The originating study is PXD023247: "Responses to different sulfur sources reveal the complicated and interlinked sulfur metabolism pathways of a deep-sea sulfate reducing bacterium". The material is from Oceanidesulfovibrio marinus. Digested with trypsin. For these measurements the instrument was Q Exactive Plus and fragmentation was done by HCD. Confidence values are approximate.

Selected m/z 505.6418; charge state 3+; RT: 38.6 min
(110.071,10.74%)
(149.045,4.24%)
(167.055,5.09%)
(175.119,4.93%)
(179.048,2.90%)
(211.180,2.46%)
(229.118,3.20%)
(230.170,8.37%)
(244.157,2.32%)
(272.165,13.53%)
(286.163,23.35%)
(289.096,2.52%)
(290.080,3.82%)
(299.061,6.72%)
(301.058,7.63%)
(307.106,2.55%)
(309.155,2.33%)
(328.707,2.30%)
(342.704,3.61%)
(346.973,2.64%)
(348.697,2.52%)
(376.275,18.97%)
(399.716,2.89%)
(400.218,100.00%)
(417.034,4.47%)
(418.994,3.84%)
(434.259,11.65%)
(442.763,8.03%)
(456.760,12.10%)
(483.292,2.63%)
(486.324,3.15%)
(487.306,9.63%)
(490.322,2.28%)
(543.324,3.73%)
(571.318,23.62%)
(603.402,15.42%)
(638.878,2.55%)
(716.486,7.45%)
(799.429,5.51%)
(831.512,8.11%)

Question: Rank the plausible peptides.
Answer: (tmt)-GFHIDLVQK(tmt)
Confidence in the match: 99%

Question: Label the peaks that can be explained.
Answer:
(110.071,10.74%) imm(H)
(149.045,4.24%) ?
(167.055,5.09%) ?
(175.119,4.93%) ?
(179.048,2.90%) ?
(211.180,2.46%) ?
(229.118,3.20%) internal-ID
(230.170,8.37%) tag ion
(244.157,2.32%) y2-NH3^2+
(272.165,13.53%) ?
(286.163,23.35%) b3^2+
(289.096,2.52%) ?
(290.080,3.82%) ?
(299.061,6.72%) ?
(301.058,7.63%) ?
(307.106,2.55%) ?
(309.155,2.33%) ?
(328.707,2.30%) ?
(342.704,3.61%) b4^2+
(346.973,2.64%) ?
(348.697,2.52%) ?
(376.275,18.97%) y1
(399.716,2.89%) ?
(400.218,100.00%) b5^2+
(417.034,4.47%) ?
(418.994,3.84%) ?
(434.259,11.65%) b2
(442.763,8.03%) ?
(456.760,12.10%) b6^2+
(483.292,2.63%) ?
(486.324,3.15%) y2-H2O
(487.306,9.63%) y2-NH3
(490.322,2.28%) ?
(543.324,3.73%) a3
(571.318,23.62%) b3
(603.402,15.42%) y3
(638.878,2.55%) ?
(716.486,7.45%) y4
(799.429,5.51%) b5
(831.512,8.11%) y5

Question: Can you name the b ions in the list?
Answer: b2, b3, b4, b5 and b6.

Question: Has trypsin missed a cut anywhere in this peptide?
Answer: No missed cleavages.

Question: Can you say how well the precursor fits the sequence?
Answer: m/z calculated: 505.6414. Resulting error: +0.9 ppm.